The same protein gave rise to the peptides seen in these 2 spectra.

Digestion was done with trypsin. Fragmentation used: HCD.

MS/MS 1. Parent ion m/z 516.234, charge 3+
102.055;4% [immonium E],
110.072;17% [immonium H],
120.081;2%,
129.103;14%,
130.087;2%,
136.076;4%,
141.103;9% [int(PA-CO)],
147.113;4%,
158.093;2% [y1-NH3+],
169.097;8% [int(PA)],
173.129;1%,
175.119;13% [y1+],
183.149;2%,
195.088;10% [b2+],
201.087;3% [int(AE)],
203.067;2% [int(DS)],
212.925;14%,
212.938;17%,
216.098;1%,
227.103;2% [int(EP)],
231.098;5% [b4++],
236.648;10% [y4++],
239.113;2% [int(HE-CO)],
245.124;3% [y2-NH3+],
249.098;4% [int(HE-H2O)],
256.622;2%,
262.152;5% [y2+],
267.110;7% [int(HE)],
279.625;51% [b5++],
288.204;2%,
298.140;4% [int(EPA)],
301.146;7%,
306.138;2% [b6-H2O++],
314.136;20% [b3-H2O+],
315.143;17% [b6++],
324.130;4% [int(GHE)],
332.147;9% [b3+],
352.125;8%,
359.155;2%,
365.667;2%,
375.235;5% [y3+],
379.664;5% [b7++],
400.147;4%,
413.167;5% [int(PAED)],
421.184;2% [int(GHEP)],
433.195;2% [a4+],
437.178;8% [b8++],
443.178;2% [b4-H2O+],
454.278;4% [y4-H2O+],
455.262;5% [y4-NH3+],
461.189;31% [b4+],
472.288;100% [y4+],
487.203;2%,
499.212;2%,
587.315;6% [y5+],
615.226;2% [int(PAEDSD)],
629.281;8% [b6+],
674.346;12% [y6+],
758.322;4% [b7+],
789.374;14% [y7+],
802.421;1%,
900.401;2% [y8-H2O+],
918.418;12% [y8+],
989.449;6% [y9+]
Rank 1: HGHEPAEDSDPLSR
Certainty: 0.99

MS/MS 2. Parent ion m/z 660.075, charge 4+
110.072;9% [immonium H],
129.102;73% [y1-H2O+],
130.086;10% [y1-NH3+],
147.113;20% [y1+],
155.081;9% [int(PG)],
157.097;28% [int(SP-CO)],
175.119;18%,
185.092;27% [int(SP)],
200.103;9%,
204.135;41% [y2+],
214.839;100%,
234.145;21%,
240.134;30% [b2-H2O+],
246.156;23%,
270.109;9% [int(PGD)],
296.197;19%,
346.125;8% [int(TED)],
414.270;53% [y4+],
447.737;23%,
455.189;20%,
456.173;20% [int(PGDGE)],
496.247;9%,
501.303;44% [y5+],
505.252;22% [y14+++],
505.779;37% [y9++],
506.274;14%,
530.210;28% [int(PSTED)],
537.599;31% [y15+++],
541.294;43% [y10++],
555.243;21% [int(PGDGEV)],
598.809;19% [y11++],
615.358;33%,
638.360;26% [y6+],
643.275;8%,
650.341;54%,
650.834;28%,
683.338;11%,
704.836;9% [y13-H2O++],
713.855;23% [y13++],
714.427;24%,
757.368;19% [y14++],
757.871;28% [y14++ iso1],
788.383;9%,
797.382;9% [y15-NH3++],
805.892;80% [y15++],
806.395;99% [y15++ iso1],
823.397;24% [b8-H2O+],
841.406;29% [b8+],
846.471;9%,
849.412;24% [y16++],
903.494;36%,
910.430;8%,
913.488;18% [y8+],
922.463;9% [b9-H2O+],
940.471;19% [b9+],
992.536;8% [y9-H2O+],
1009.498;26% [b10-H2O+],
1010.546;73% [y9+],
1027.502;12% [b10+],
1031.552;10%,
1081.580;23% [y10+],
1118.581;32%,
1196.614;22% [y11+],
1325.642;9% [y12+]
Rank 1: EKKPGDGEVSPSTEDAPFQHSPLGK
Certainty: 0.99

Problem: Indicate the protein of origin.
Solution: Germinal-center associated nuclear protein (MCM3AP, O60318, Homo sapiens).